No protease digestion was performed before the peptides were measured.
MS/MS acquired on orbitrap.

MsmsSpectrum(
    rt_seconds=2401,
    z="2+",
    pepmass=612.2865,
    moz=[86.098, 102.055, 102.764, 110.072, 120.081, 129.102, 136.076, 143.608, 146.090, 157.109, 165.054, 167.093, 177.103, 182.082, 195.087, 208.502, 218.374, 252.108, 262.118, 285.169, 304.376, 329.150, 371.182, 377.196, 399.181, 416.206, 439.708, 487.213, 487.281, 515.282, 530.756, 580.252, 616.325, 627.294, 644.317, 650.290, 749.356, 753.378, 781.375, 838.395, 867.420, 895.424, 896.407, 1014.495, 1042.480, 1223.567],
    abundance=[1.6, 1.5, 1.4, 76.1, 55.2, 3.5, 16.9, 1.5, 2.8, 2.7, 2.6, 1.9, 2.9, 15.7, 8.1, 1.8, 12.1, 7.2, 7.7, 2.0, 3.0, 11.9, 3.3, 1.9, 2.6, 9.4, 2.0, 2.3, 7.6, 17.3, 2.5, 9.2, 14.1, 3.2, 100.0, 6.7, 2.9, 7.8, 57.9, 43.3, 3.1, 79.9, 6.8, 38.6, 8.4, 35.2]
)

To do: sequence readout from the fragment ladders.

The precursor ion (m/z 612.2865, charge 2+) has a neutral mass of 1222.558 Da.

y ladder (C-terminus first), start = water + proton (19.018):
y1 182.082: +163.064 = Y
y2 329.150: +147.068 = F
y? 580.252: +251.102 = maybe H + N; order not shown
From the final y ion to the full peptide (MH+): 643.31 = a gap that this step does not resolve

b series, read from the N-terminus, starting from a proton (1.007):
b2 285.169: +284.162 = maybe Q + R; order not shown
b3 416.206: +131.037 = M
b4 515.282: +99.076 = V
b5 644.317: +129.035 = E
b6 781.375: +137.058 = H
b7 838.395: +57.020 = G
b8 895.424: +57.029 = G
b9 1042.480: +147.056 = F
Delta mass, final b ion to full peptide (MH+ minus water): 163.08 = Y

What the steps support is [gap 284.162]MVEHGGFY; they leave the rest open.

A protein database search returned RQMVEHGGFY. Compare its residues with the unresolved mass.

284.162: RQ, 284.160 by calculation
Peptide mass: 1222.555 Da (calculated).

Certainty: secure, 99%
Annotated peaks:
102.055	Imm-E
110.072	Imm-H
120.081	Imm-F
136.076	Imm-Y
167.093	HG-CO internal
182.082	y_1
195.087	HG internal
252.108	HGG internal
262.118	GGF internal
285.169	b_2
329.150	y_2
399.181	b_3-NH3
416.206	b_3
439.708	b_8-NH3^2
487.281	a_4
515.282	b_4
580.252	y_5
616.325	a_5
627.294	b_5-NH3
644.317	b_5
781.375	b_6
838.395	b_7
895.424	b_8
1014.495	a_9
1042.480	b_9
1223.567	p